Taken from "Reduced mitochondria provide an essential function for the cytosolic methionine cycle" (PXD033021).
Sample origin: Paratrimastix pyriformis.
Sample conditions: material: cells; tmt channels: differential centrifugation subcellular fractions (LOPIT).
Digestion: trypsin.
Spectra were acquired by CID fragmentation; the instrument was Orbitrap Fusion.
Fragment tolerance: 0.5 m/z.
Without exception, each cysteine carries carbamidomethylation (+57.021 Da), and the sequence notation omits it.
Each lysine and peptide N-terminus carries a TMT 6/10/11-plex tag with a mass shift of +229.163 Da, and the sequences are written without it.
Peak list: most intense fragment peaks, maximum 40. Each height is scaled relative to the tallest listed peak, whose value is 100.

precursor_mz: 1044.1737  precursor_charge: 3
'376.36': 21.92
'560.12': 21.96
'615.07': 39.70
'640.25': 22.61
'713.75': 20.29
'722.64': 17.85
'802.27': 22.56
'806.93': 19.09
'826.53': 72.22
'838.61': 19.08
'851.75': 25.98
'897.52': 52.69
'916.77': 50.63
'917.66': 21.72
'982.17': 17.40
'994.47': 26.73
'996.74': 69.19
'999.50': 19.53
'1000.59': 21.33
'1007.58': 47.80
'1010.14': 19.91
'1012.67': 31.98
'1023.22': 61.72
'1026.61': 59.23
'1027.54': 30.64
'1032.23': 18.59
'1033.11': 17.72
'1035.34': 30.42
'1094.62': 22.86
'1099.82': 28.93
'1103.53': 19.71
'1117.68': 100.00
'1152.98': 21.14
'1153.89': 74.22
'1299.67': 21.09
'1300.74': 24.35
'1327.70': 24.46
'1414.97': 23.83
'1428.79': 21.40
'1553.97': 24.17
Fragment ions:
376.36 → y1 +K
826.53 → y5
897.52 → y6 +A
1026.61 → y7 +E
1299.67 → y9 +CI
1428.79 → y10 +E
1000.59 → b7
615.07 → b9^2 +VE
722.64 → b11^2 +QS
802.27 → b12^2 +C
916.77 → b14^2 +VE
996.74 → b15^2 +C
1117.68 → b17^2 +IE
1152.98 → b18^2 +A
1327.70 → b21^2 +GQ(+0.98)Y
1007.58 → y15-H2O^2
1027.54 → y7 iso1
Likeliest peptide: LAAFCHAVEQSCVECIEAGQ(+0.98)YTK
Confidence: highly likely
Mods: deamidation on Q20
Elemental formula: C129[13C]8H214N32[15N]2O43S3
Calculated monoisotopic mass: 3129.4975 Da
Precursor error: +0.6 ppm
Share of listed intensity explained: 53%
Backbone bonds with an ion: 12 of 22